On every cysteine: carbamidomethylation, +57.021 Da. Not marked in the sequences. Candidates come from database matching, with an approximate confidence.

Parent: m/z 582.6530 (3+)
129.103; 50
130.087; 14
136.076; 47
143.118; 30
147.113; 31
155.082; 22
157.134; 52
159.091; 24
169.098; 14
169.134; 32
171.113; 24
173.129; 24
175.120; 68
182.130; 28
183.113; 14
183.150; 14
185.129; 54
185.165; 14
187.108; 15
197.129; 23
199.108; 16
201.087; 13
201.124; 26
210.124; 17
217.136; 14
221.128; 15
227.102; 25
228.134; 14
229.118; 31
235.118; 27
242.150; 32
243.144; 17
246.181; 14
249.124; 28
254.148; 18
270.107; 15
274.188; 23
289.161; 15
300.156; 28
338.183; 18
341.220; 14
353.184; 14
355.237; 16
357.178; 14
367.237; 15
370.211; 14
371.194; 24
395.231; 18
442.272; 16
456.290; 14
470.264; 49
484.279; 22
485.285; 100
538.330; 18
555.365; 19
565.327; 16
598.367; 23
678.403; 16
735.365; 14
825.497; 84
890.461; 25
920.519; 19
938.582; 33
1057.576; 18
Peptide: IAEWGNHLGAVLPVGGR
How sure: secure, 99%
Molecular formula: C79H124N24O21; Precursor mass error: -0.1 ppm; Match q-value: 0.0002; Protein match: Phosphoheptose isomerase 1 (gmhA1, A0ABY3YVY1); Location: 30-46; Stretches of unproven order: I1-A2, E3-N6, G9-V11, P13-V14
Ion assignments:
129.103; 50 "n/a"
130.087; 14 "n/a"
136.076; 47 "n/a"
143.118; 30 "n/a"
147.113; 31 "n/a"
155.082; 22 "n/a"
157.134; 52 "a2"
159.091; 24 "imm. W"
169.098; 14 "n/a"
169.134; 32 "n/a"
171.113; 24 "n/a"
173.129; 24 "n/a"
175.120; 68 "y1"
182.130; 28 "n/a"
183.113; 14 "n/a"
183.150; 14 "n/a"
185.129; 54 "b2"
185.165; 14 "n/a"
187.108; 15 "n/a"
197.129; 23 "n/a"
199.108; 16 "n/a"
201.087; 13 "n/a"
201.124; 26 "n/a"
210.124; 17 "n/a"
217.136; 14 "n/a"
221.128; 15 "n/a"
227.102; 25 "n/a"
228.134; 14 "int(GAV)"
229.118; 31 "n/a"
235.118; 27 "n/a"
242.150; 32 "int(LGA)"
243.144; 17 "y5 2+"
246.181; 14 "n/a"
249.124; 28 "n/a"
254.148; 18 "n/a"
270.107; 15 "n/a"
274.188; 23 "n/a"
289.161; 15 "y3"
300.156; 28 "n/a"
338.183; 18 "n/a"
341.220; 14 "int(LGAV)"
353.184; 14 "n/a"
355.237; 16 "n/a"
357.178; 14 "n/a"
367.237; 15 "int(LPVG)"
370.211; 14 "n/a"
371.194; 24 "n/a"
395.231; 18 "n/a"
442.272; 16 "n/a"
456.290; 14 "n/a"
470.264; 49 "n/a"
484.279; 22 "n/a"
485.285; 100 "y5"
538.330; 18 "y11 2+"
555.365; 19 "n/a"
565.327; 16 "n/a"
598.367; 23 "y6"
678.403; 16 "n/a"
735.365; 14 "n/a"
825.497; 84 "y9"
890.461; 25 "n/a"
920.519; 19 "n/a"
938.582; 33 "y10"
1057.576; 18 "n/a"

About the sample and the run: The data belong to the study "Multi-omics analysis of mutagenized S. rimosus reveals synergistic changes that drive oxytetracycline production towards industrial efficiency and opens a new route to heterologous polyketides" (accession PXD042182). Organism(s): Streptomyces rimosus subsp. rimosus. The sample: material: cells. The proteins underwent trypsin digestion. Spectrometer: Q Exactive HF. Fragment m/z values are singly charged equivalents where a charge could be assigned, and as recorded otherwise.